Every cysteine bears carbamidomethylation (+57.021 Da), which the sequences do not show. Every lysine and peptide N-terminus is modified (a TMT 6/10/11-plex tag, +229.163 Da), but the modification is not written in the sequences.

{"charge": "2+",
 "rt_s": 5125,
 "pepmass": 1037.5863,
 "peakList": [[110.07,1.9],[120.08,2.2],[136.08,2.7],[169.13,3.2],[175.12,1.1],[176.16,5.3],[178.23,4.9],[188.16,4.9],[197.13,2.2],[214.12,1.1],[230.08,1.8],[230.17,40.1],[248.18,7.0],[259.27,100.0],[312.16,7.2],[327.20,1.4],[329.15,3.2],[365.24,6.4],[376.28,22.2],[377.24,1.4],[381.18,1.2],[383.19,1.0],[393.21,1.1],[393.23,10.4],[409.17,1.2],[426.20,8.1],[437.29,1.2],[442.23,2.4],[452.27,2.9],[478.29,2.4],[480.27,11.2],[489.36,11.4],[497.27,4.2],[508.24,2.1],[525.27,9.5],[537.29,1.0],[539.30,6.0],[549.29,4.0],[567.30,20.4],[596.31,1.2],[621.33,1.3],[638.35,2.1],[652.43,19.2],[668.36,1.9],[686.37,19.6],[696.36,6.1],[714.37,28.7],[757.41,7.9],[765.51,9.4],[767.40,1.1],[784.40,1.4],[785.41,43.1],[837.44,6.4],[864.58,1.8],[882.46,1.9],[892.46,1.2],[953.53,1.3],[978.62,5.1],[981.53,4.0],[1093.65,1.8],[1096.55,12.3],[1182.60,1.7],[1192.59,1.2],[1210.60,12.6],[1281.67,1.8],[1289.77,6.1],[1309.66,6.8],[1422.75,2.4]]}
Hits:
1. YSSFAPVN[Deamidated]NVIYIK (0.99)
Modified residues: deamidation on N8
Elemental formula: C93[13C]8H154N18[15N]2O26
Calculated mass: 2073.1552 Da
Precursor mass error: +1.4 ppm
Protein match: Putative phosphoesterase YjcG (yjcG, O31629)
Protein's organism: Bacillus subtilis
Neutral mass: 2073.158 Da
Peak identities:
ion	m/z
Imm-F	120.08
Imm-Y	136.08
internal PV-CO	169.13
internal PV	197.13
internal NV	214.12
internal N[Deamidated]N	230.08
intact tag	230.17
internal PVN[Deamidated]	312.16
internal NVI	327.20
internal VN[Deamidated]N	329.15
a1	365.24
y1	376.28
internal APVN[Deamidated]	383.19
b1	393.23
internal PVN[Deamidated]N	426.20
internal N[Deamidated]NVI	442.23
a2	452.27
b2	480.27
y2	489.36
internal PVN[Deamidated]NV	525.27
a3	539.30
b3-H2O	549.29
b3	567.30
internal PVN[Deamidated]NVI	638.35
y3	652.43
a4	686.37
b4-H2O	696.36
b4	714.37
a5	757.41
y4	765.51
b5-H2O	767.40
b5	785.41
y5	864.58
b6	882.46
a7	953.53
y6	978.62
b7	981.53
y7	1093.65
b8	1096.55
a9	1182.60
b9-H2O	1192.59
b9	1210.60
a10	1281.67
y9	1289.77
b10	1309.66
b11	1422.75

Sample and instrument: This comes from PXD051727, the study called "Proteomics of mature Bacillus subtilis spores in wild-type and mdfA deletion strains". Sample from Bacillus subtilis PY79. The sample: strain: PY79; material: mature spores; extract: high pH reversed-phase peptide fraction; fraction: 5. Digestion: trypsin. The instrument in this experiment was Orbitrap Fusion.